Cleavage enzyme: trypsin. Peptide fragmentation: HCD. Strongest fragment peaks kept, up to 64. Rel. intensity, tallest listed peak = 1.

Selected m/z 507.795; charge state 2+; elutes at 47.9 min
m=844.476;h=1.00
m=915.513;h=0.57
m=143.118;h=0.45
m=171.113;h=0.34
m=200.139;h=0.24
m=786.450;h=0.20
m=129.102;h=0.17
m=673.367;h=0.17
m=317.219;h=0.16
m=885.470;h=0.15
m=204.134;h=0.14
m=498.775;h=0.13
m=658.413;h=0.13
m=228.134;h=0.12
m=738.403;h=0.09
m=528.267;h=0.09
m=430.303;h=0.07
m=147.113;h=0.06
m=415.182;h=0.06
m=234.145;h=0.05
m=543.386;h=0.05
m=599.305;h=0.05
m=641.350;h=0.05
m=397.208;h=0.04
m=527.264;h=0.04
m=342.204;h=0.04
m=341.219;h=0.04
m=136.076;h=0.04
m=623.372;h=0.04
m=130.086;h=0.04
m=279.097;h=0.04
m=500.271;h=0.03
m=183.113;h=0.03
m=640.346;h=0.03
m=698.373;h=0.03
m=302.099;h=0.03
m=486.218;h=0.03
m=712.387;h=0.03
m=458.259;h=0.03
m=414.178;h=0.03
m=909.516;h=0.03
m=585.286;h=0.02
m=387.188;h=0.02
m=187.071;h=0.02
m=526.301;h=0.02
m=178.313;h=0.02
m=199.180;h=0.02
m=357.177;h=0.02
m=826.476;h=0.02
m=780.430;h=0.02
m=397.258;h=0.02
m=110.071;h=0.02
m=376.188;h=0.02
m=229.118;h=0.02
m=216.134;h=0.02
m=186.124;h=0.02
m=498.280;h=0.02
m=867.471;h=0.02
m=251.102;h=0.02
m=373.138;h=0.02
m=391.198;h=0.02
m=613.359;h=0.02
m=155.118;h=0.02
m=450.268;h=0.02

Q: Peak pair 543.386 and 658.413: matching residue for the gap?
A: Observed 115.027, residue mass 115.027, matched to aspartate (D).

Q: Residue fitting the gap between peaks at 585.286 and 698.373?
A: Spacing 113.087 -> leucine or isoleucine (L/I), residue mass 113.084.

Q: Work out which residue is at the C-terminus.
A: It is lysine (K).

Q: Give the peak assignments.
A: y8 = 844.476, y9 = 915.513, a2 = 143.118, b2 = 171.113, a3 = 200.139, y1-18 = 129.102, y3 = 317.219, y2 = 204.134, y6 = 658.413, b3 = 228.134, y4 = 430.303, y1 = 147.113, int GEDI = 415.182, y5 = 543.386, int DII = 342.204, y1-17 = 130.086, b7 = 698.373, int GED = 302.099, y9(2+) = 458.259, b6 = 585.286, int GE = 187.071, b4 = 357.177, int DI = 229.118, y2-18 = 186.124, int AGED = 373.138

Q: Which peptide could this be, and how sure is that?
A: {"VAGEDIIIGK": "firm"}
Likely co-fragmented peptide: KFDLLYSK (2+), giving y2 = 234.145, b3 = 391.198, y3 = 397.208, y5 = 623.372, y6 = 738.403, b6 = 780.430, y7 = 885.470